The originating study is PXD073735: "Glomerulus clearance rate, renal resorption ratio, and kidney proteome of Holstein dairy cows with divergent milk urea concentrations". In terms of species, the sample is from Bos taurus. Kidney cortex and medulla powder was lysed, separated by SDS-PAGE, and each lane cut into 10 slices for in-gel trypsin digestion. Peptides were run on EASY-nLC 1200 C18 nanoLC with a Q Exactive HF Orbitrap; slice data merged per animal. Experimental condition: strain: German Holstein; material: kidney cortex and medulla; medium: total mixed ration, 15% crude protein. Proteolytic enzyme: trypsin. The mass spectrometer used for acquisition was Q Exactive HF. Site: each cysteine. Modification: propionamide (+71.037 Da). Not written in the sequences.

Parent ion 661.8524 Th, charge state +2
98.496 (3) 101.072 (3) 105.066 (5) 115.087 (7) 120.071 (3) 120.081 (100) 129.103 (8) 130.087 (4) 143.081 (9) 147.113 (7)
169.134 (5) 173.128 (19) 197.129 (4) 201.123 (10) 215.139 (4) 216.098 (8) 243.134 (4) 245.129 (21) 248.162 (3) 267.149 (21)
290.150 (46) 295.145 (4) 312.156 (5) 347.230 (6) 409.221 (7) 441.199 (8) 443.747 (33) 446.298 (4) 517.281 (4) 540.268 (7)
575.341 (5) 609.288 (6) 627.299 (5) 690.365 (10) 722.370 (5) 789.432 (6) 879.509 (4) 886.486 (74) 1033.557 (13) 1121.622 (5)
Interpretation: AAFFPVDEVSIK, probability 99%
Calculated monoisotopic mass: 1321.6918 Da
Precursor error: -1.2 ppm
Share of listed intensity explained: 88%
Taxon: Bos taurus
Observed mass: 1321.690 Da
Ion assignments:
120.08  F immonium
886.49  y8
290.15  b3
443.75  y8 2+
267.15  internal FF-CO
245.13  internal FP
173.13  internal SI-CO
1033.56  y9
201.12  internal SI
690.37  y6
143.08  b2
441.20  internal PVDE
129.10  y1-H2O
147.11  y1
540.27  internal PVDEV
115.09  a2
789.43  y7
347.23  y3
575.34  y5
627.30  internal PVDEVS
312.16  internal PVD
169.13  internal PV-CO
130.09  y1-NH3
197.13  internal PV
295.15  internal FF
446.30  y4
517.28  y9 2+